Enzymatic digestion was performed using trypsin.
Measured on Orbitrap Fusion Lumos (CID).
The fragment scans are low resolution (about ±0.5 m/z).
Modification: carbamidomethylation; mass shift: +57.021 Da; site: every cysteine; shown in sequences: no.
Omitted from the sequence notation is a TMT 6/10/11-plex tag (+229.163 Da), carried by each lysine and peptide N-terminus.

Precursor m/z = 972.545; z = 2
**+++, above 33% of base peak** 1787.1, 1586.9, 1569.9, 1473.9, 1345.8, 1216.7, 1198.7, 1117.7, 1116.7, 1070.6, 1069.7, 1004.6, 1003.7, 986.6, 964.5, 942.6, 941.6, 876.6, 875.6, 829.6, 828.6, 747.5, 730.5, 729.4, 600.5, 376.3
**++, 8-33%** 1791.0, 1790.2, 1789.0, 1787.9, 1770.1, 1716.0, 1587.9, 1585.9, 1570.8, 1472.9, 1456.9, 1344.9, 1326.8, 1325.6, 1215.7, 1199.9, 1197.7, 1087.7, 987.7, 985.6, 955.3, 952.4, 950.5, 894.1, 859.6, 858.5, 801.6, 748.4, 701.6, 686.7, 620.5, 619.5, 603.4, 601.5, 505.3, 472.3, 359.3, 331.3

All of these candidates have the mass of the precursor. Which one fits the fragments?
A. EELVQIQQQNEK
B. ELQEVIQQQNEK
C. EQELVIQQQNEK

It is B, ELQEVIQQQNEK. Matched fragment ions of the b and y series: 16 for A, 20 for B and 16 for C.

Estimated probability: 99%
Matched peaks:
376.3 → y1
505.3 → y2
619.5 → y3
747.5 → y4
875.6 → y5
1003.7 → y6
1116.7 → y7
1215.7 → y8
1344.9 → y9
1472.9 → y10
1585.9 → y11
359.3 → b1
472.3 → b2
600.5 → b3
729.4 → b4
828.6 → b5
941.6 → b6
1069.7 → b7
1197.7 → b8
858.5 → y5-NH3
985.6 → y6-H2O
1326.8 → y9-H2O
331.3 → a1
601.5 → b3 iso1
748.4 → y4 iso1
859.6 → y5-NH3 iso1
942.6 → b6 iso1